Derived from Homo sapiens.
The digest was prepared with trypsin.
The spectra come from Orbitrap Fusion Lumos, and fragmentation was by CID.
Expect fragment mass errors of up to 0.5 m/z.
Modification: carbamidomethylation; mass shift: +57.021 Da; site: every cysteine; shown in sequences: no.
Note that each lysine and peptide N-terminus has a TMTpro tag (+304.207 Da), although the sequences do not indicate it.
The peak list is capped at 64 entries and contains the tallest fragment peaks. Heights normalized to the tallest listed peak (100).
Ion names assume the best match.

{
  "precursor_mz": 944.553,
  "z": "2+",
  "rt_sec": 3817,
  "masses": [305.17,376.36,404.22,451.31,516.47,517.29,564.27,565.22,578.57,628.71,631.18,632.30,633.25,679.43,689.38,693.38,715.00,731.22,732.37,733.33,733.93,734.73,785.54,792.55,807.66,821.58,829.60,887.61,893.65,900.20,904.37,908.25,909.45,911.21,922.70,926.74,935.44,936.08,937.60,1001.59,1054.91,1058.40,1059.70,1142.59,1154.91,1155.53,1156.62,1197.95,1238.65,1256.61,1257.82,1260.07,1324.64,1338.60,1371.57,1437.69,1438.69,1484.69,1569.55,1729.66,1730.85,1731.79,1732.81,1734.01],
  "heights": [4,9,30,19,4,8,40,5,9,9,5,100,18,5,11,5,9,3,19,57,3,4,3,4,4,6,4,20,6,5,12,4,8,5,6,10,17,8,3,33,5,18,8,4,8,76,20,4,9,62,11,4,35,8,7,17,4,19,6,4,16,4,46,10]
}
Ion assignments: 451.31 y1 +K; 564.27 y2 +L; 679.43 y3 +D; 904.37 y5 +PQ; 1001.59 y6 +P; 1058.40 y7 +G; 1155.53 y8 +P; 578.57 y8++; 1256.61 y9 +T; 628.71 y9++; 1371.57 y10 +D; 1484.69 y11 +L; 404.22 b1 +V; 517.29 b2 +L; 632.30 b3 +D; 733.33 b4 +T; 1324.64 b10; 1437.69 b11 +L; 1238.65 y9-H2O; 733.93 y11-H2O++; 935.44 precursor-H2O++; 565.22 y2 iso1; 633.25 b3 iso1; 1156.62 y8 iso1; 1438.69 b11 iso1
Putative peptide: VLDTPGPPQDLK
P(correct): 0.99
PTMs: only the fixed ones; Elemental formula: C73[13C]14H144N16[15N]4O25; Monoisotopic mass: 1887.0963 Da; Share of listed intensity explained: 67%; Cleavages seen: 10 of 11; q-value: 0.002; Protein match: Titin (TTN, Q8WZ42); Measured neutral mass: 1887.091 Da; Residues the ladder does not order: P8-Q9